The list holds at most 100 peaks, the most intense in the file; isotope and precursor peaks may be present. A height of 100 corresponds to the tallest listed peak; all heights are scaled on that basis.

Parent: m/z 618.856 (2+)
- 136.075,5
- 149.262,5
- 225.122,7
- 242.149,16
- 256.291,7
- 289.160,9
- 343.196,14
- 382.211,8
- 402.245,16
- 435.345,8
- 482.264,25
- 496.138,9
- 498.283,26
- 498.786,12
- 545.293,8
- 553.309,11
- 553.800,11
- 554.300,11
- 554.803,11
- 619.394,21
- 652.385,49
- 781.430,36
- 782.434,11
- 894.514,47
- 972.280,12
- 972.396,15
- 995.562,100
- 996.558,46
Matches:
1) IQTIEHIIGGR | 0.99
Formula: C54H93N17O16 | Theoretical neutral mass: 1235.6986 Da | Share of listed intensity explained: 79% | From protein: Pyruvate-flavodoxin oxidoreductase 4 (SS50377_12070, K7R8N0) | Protein positions: 350-360 | Order not shown by the fragments: I1-Q2, H6-I7, G9-R11
Annotation: 225.12: b2-NH3, 242.15: b2, 289.16: y3, 343.20: b3, 382.21: y7-H2O^2+, 402.25: y4, 498.28: y9^2+, 498.79: y9^2+ iso1, 553.31: y10-H2O^2+, 553.80: y10-NH3^2+, 554.30: y10-NH3^2+ iso1, 554.80: y10-NH3^2+ iso2, 652.39: y6, 781.43: y7, 782.43: y7 iso1, 894.51: y8, 995.56: y9, 996.56: y9 iso1

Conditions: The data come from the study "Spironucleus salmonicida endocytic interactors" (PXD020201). Sample species: Spironucleus salmonicida. The study looks at the endocytic system of Giardia lamblia and related metamonads, including clathrin heavy chain (CHC) and light chain across lineages. For Spironucleus salmonicida, HA-tagged CHC interactors were identified by native (non-cross-linked) co-immunoprecipitation, with co-IPs from non-transgenic wild-type parasites as controls. Sample details: extract: native anti-HA co-immunoprecipitation eluate. The digesting enzyme was trypsin. Tandem mass spectra were obtained on Orbitrap Fusion Lumos.